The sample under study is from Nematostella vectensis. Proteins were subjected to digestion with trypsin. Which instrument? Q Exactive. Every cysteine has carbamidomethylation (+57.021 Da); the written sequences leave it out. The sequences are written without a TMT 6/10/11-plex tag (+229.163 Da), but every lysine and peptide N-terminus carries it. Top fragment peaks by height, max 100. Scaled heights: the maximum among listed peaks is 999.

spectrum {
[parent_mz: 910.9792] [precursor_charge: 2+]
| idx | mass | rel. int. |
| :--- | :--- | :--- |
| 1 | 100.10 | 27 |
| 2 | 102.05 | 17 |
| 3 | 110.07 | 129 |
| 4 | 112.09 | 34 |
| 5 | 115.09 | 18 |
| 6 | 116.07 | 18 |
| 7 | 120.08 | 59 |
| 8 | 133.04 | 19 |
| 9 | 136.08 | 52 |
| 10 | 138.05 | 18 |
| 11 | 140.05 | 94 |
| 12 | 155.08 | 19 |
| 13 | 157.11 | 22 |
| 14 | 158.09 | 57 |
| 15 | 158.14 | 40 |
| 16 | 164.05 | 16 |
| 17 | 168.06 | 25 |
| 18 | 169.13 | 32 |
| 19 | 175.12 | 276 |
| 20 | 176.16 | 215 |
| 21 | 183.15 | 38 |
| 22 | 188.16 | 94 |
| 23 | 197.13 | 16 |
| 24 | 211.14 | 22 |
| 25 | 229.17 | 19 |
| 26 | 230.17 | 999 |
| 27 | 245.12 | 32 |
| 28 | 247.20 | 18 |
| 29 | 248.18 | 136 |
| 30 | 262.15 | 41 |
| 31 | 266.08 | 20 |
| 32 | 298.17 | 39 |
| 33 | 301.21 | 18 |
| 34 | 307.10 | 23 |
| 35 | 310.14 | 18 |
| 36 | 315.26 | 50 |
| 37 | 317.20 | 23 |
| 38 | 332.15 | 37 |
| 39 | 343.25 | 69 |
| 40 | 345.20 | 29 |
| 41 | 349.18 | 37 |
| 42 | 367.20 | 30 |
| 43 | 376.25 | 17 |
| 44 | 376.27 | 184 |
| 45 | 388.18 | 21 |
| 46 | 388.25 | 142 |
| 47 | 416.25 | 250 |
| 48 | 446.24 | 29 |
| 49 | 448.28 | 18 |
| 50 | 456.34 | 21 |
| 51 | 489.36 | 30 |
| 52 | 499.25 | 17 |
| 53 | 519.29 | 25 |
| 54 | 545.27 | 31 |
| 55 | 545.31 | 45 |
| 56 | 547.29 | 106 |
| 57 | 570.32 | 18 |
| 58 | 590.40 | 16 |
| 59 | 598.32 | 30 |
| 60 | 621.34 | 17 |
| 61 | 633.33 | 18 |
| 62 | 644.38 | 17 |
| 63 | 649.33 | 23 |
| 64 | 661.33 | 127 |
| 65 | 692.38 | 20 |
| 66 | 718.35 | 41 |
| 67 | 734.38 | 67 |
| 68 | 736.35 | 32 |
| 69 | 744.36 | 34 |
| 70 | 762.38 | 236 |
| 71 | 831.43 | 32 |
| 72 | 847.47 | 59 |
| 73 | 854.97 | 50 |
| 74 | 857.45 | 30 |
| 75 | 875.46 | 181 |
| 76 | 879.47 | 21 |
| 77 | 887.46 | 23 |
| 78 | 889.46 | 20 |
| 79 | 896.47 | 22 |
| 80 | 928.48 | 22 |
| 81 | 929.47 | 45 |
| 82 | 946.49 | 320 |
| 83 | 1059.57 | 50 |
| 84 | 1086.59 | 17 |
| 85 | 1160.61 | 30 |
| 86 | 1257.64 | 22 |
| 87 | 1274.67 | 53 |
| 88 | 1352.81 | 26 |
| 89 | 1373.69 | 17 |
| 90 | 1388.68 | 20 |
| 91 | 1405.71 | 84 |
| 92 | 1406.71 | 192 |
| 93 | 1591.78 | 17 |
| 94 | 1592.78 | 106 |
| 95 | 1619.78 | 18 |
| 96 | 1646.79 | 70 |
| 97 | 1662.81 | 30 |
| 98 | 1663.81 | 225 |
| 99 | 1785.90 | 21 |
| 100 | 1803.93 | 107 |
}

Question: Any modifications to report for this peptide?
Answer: No.

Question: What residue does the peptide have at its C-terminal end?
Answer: Arginine [R].

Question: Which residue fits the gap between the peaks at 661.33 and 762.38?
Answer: The gap equals 101.05 and corresponds to threonine (T), which has a residue mass of 101.05.

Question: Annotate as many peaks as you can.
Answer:
y1+ +R 175.12
y2+ +S 262.15
y3+ +S 349.18
y6+ +SNV 649.33
y7+ +S 736.35
y9+ +PL 946.49
y10+ +I 1059.57
y11+ +T 1160.61
y12+ +N 1274.67
y13+ +M 1405.71
b1+ +W 416.25
b2+ +M 547.29
b3+ +N 661.33
b4+ +T 762.38
b5+ +I 875.46
b10+ 1373.69
y1-H2O+ 157.11
y1-NH3+ 158.09
y2-NH3+ 245.12
y3-NH3+ 332.15
y5-NH3+ 545.27
y7-H2O+ 718.35
y8-H2O+ 831.43
y9-H2O+ 928.48
y9-NH3+ 929.47
y12-NH3+ 1257.64
y13-NH3+ 1388.68
b4-H2O+ 744.36
b5-H2O+ 857.45
a1+ 388.25
a2+ 519.29
a3+ 633.33
a4+ 734.38
a5+ 847.47
internal PLS 298.17
internal SSNV 388.18
internal PLSSN 499.25
internal PLSSNV 598.32
immonium R-NH3 112.09
cleaved tag 230.17

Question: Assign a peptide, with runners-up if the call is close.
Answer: WMNTIPLSSNVSSR
Confidence in the match: 0.99
Other candidates: n/a

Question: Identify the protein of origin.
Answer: 1-phosphatidylinositol 4-kinase (NEMVEDRAFT_v1g165173, A7S165), residues 1037 to 1050 (other genes whose proteins hold it: 1).

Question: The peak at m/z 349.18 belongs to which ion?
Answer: Ion y3+ is the peak at m/z 349.18: the last 3 residues (SSR), charge 1+.